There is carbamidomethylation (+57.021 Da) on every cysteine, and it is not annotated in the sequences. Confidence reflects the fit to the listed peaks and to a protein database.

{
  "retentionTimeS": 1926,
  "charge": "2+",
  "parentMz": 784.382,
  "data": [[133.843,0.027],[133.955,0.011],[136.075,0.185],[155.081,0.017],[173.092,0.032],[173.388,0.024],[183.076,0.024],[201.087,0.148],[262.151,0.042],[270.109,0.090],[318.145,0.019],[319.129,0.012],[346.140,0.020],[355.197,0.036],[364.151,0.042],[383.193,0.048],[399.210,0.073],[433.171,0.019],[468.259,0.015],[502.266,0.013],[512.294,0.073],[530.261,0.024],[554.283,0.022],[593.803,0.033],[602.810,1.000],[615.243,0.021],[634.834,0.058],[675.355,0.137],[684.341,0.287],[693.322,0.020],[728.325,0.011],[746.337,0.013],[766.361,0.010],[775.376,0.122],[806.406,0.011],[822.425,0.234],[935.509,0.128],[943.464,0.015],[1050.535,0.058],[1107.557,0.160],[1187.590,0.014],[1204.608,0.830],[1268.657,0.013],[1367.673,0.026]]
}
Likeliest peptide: EAYPGDIFYLHSR
P(correct): 0.99
Competing matches: none in contention
PTMs: none; Elemental formula: C73H102N18O21; Matched intensity: 95%; Backbone bonds with an ion: 10 of 12; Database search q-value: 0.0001; From protein: ATP synthase subunit alpha (atpA, A0A0D8FX63); Residues: 288-300; Precursor neutral mass: 1566.749 Da
Marked peaks: y10++ at 602.810; y10 at 1204.608; y11++ at 684.341; y6 at 822.425; immonium Y at 136.075; y9 at 1107.557; b2 at 201.087; y5 at 675.355; y7 at 935.509; parent-H2O++ at 775.376; int(PGD) at 270.109; y4 at 512.294; y3 at 399.210; y8 at 1050.535; int(PGDI) at 383.193; y2 at 262.151; b3 at 364.151; y10-H2O++ at 593.803; a2 at 173.092; y11 at 1367.673; b2-H2O at 183.076; int(PGDIF) at 530.261; y9++ at 554.283; b6-H2O at 615.243; int(PGDIFY) at 693.322; b3-H2O at 346.140; int(YPG) at 318.145; int(YPGD) at 433.171; int(PG) at 155.081; y7++ at 468.259; y10-NH3 at 1187.590; b7 at 746.337; b7-H2O at 728.325

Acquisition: Sample from Ferrimicrobium acidiphilum DSM 19497. Experimental condition: run type: fraction series; strain: DSM 19497; material: cells; fraction: basic reverse phase fraction 11. Proteolysis was carried out with trypsin. Recorded with HCD fragmentation (instrument: Orbitrap Fusion).